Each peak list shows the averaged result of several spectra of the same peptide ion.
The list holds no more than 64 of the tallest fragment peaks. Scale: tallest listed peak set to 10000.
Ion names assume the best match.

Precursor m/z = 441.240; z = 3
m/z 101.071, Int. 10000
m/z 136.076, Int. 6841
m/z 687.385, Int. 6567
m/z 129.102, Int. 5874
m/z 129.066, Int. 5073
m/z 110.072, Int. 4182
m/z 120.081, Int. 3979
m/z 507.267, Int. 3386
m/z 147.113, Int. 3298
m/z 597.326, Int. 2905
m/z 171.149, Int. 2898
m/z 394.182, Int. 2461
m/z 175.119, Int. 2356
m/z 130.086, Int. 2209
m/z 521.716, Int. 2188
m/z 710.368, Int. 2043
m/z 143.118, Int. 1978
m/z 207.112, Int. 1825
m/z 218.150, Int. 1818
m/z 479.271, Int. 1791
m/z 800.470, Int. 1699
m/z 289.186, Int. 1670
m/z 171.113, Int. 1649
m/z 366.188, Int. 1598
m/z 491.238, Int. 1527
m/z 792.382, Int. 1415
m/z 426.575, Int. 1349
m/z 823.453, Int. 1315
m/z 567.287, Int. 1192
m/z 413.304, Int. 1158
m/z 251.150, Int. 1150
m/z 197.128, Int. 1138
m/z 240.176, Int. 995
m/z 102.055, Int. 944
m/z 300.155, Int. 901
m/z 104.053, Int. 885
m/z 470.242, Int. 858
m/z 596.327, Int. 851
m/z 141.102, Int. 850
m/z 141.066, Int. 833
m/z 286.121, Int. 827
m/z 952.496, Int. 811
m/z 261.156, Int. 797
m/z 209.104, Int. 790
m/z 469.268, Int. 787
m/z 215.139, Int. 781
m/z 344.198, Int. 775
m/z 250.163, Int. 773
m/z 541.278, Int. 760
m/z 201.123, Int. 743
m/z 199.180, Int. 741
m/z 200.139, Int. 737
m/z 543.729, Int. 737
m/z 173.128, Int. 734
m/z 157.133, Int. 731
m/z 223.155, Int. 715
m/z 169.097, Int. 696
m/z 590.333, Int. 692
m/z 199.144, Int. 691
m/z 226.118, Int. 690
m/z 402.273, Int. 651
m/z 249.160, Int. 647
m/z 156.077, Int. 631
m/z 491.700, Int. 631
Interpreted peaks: y_1+ 147.113, y_2+ 218.150, y_3+ 289.186, y_4+ 402.273, y_6+ 590.333, y_7+ 687.385, y_7++ 344.198, y_8+ 800.470, y_9++ 469.268, y_13++ 597.326, b_2+ 129.066, y_1-H2O+ 129.102, y_1-NH3+ 130.086, y_2-H2O+ 200.139, y_2-NH3+ 201.123, a_2+ 101.071, internal-PGM 286.121, internal-PGMIA 470.242, internal-PGMIAA 541.278, immonium M 104.053, immonium H 110.072
Interpretation: GAGGAAHLPGMIAAK
Match confidence: 99%
Elemental formula: C57H96N18O16S
Theoretical neutral mass: 1320.6972 Da
Protein: N5-carboxyaminoimidazole ribonucleotide mutase (purE, P0AG18)
Residues: 69-83
Order taken from the database: G1-A2, G3-A6, G10-M11

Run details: Biological source: Escherichia coli. Fragmentation: HCD.